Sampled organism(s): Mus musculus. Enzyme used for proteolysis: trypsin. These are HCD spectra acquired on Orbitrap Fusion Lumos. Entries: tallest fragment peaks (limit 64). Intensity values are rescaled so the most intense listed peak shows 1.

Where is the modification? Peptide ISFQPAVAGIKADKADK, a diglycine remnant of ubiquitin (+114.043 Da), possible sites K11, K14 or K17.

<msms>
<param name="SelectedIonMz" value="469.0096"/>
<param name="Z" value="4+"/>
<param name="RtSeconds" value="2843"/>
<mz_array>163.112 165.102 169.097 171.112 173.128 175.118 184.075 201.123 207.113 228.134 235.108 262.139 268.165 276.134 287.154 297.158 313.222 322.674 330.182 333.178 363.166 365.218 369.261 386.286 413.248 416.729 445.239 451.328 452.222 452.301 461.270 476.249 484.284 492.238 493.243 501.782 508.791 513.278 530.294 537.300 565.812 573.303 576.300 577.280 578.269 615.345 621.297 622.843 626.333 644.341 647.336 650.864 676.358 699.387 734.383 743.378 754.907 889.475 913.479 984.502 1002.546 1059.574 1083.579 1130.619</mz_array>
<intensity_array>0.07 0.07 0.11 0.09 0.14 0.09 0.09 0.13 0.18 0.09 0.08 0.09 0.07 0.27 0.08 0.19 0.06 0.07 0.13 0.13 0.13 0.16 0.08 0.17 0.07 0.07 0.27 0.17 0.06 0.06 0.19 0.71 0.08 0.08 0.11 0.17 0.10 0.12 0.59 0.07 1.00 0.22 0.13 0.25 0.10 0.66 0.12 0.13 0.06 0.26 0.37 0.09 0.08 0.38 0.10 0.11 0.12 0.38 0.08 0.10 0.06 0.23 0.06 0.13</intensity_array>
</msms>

For y4+ at 461.270 and y6+ at 647.336, K11 gives a match and placement on K14 gives none. When tested against y3+ at 333.178, y4+ at 461.270 and y6+ at 647.336, the placement at K11 holds and the placement at K17 does not. The answer is K11, corresponding to ISFQPAVAGIK(gg)ADKADK.

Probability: 0.99
Ion assignments:
- 169.097: int(PA)
- 171.112: int(AV)
- 173.128: a2+
- 201.123: b2+
- 207.113: int(SF-CO)
- 228.134: int(VAG)
- 235.108: int(SF)
- 262.139: y2+
- 268.165: int(PAV)
- 276.134: int(FQ)
- 297.158: y7+++
- 330.182: b3-H2O+
- 333.178: y3+
- 363.166: int(SFQ)
- 413.248: int(GIK(gg))
- 445.239: y7++
- 461.270: y4+
- 476.249: b4+
- 484.284: int(AGIK(gg))
- 501.782: y8++
- 530.294: y9++
- 565.812: y10++
- 573.303: b5+
- 576.300: y5+
- 615.345: y11++
- 626.333: b6-H2O+
- 644.341: b6+
- 647.336: y6+
- 650.864: y12++
- 699.387: y13++
- 754.907: y14-NH3++
- 889.475: y7+
- 1002.546: y8+
- 1059.574: y9+
- 1130.619: y10+